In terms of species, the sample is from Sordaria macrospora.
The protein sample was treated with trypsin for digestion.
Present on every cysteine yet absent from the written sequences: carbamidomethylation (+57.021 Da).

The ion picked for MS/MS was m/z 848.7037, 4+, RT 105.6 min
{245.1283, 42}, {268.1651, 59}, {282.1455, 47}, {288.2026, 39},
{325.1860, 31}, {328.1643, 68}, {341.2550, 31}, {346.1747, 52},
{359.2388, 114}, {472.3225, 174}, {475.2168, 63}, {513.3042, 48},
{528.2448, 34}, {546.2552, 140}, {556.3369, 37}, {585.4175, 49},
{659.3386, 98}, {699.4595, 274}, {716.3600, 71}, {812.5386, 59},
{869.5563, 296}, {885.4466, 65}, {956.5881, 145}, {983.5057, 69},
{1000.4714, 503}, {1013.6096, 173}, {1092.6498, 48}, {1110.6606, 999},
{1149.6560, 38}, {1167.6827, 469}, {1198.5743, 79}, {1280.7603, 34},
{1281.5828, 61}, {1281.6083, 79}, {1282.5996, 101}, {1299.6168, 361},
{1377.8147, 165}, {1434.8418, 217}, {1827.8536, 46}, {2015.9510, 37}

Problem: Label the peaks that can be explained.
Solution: {"y2 +LR": 288.2026, "y3 +A": 359.2388, "y4 +L": 472.3225, "y7 +INI": 812.5386, "y8 +G": 869.5563, "y9 +S": 956.5881, "y10 +G": 1013.6096, "y11 +P": 1110.6606, "y12 +G": 1167.6827, "y13 +L": 1280.7603, "y14 +P": 1377.8147, "y15 +G": 1434.8418, "b3 +KLV": 341.2550, "b5 +GD": 513.3042, "b8 +GEW": 885.4466, "b9 +D": 1000.4714, "b11 +PT": 1198.5743, "b12 +T": 1299.6168, "y11-H2O": 1092.6498, "b12-H2O": 1281.6083, "b12-NH3": 1282.5996, "b17-NH3": 1827.8536, "internal PF": 245.1283, "internal IGP": 268.1651, "internal GPLG": 325.1860, "internal TPF-H2O": 328.1643, "internal TPF": 346.1747, "internal PFTE": 475.2168, "internal PFTEA": 546.2552, "internal PFTEAI": 659.3386}

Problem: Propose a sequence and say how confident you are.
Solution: KLVGDGEWDPTTPFTEAIGPLGPGSGINILALR
ID confidence: secure

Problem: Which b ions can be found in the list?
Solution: b3, b5, b8, b9, b11 and b12.

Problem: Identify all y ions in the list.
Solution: y2, y3, y4, y7, y8, y9, y10, y11, y12, y13, y14 and y15.

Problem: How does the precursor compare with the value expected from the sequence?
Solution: The m/z calculates to 848.7029, so the error is +1.0 ppm.